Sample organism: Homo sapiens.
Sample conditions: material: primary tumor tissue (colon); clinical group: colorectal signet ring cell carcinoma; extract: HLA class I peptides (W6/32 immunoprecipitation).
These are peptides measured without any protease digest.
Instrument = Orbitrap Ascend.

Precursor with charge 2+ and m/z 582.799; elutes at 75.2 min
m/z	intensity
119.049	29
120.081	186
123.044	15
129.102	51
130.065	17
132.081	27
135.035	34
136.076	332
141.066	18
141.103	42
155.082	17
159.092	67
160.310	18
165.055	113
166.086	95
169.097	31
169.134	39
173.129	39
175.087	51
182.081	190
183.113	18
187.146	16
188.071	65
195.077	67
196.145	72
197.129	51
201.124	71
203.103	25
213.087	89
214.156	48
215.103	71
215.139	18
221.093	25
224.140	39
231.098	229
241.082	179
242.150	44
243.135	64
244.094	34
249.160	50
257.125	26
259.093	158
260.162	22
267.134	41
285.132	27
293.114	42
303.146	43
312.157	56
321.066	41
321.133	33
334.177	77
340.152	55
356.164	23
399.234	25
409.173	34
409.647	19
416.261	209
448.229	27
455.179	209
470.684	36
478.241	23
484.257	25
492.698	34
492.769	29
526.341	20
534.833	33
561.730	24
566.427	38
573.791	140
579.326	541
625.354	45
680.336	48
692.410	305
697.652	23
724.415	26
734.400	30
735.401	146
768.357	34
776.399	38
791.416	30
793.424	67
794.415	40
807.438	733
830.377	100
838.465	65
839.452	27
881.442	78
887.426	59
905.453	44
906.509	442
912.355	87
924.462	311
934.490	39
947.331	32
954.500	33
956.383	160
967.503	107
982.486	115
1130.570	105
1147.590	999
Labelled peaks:
- 260.162: y2
- 416.261: y3
- 579.326: y4
- 692.410: y5
- 807.438: y6
- 906.509: y7
- 259.093: b2
- 242.150: y2-H2O
- 243.135: y2-NH3
- 399.234: y3-NH3
- 241.082: b2-H2O
- 340.152: b3-H2O
- 455.179: b4-H2O
- 887.426: b7-H2O
- 231.098: a2
- 573.791: parent-H2O++
- 215.103: int. VD
- 448.229: int. YRQ
- 136.076: immonium Y
Peptide call: EEVDLYRQL
How sure: 0.99
Modifications: none
Intensity explained: 42%
Cleavages seen: 6 of 8
Protein match: Protein FAM83F (FAM83F, Q8NEG4)
Residues: 296-304
Protein's organism: Homo sapiens
Measured neutral mass: 1163.583 Da